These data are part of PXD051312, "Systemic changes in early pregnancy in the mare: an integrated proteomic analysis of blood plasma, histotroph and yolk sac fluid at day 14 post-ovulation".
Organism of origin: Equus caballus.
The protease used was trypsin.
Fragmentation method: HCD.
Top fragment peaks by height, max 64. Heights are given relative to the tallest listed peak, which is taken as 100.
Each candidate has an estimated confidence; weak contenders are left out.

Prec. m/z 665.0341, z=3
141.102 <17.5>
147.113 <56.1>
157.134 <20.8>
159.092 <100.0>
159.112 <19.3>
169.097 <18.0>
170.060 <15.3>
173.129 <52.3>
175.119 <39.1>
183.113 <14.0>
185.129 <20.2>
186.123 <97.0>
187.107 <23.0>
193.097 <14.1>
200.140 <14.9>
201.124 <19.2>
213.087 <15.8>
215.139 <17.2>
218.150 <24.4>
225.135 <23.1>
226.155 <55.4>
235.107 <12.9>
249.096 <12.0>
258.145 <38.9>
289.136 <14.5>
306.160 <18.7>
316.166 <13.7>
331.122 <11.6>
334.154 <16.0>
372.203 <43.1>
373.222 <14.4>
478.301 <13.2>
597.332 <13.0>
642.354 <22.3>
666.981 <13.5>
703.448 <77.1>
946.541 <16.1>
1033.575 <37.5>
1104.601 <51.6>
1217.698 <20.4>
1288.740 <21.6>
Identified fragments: y1 147.113, y2 218.150, y4 478.301, y6 703.448, y8 946.541, y9 1033.575, y10 1104.601, y11 1217.698, y12 1288.740, b2 186.123, b3 372.203, y2-H2O 200.140, y2-NH3 201.124, b2-NH3 169.097, internal-AL-CO 157.134, internal-SV-CO 159.112, internal-AL 185.129, internal-SV 187.107, internal-PK 226.155, internal-FS 235.107, internal-SVA 258.145, internal-WF-CO 306.160, internal-SNE 331.122, internal-WF 334.154, internal-PKF 373.222, imm(W) 159.092
ID: GKWFSVALASNEPKFIAK
Match probability: 0.99
Next best: none found
Formula: C95H145N23O24 | Calculated monoisotopic mass: 1992.0833 Da | Matched intensity: 74% | Bond coverage: 11 of 17 | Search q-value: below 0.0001 | Observed mass: 1992.080 Da | Order taken from the database: G1-K2, F4-V6, N11-E12, P13-K14, F15-I16